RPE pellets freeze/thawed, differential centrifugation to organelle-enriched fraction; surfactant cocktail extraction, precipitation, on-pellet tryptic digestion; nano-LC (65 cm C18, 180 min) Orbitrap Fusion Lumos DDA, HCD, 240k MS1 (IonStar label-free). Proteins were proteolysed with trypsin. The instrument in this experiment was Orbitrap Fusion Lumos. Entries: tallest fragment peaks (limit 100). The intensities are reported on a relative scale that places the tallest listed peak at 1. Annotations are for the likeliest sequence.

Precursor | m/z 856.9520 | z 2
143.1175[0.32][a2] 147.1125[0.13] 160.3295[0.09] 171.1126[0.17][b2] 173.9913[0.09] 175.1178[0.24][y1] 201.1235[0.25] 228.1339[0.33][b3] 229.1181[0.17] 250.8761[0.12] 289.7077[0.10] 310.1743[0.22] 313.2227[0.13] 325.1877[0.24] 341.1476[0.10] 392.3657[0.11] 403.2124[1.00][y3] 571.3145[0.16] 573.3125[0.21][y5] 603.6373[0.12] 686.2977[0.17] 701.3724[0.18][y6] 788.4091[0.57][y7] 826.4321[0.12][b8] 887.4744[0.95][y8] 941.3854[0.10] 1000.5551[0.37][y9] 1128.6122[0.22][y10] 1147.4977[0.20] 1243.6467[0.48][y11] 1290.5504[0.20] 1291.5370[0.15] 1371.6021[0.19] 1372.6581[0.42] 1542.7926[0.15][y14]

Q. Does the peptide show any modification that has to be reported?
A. No, nothing to report.

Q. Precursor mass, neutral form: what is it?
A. M = (m/z − 1.00728) × 2 = 1711.889 Da.

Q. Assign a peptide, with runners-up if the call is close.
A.
#1 AVGLEDQIVSQGIPMR	firm, 99%

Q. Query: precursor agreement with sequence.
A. Taking 856.9536 as the calculated m/z, the error equals -1.9 ppm.

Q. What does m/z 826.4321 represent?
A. The identity of the m/z 826.4321 peak is b8: the first 8 residues (AVGLEDQI), charge 1+.

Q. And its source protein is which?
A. Kynurenine 3-monooxygenase (KMO, O15229), residues 68 to 83.

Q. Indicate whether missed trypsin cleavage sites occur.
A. The peptide contains none.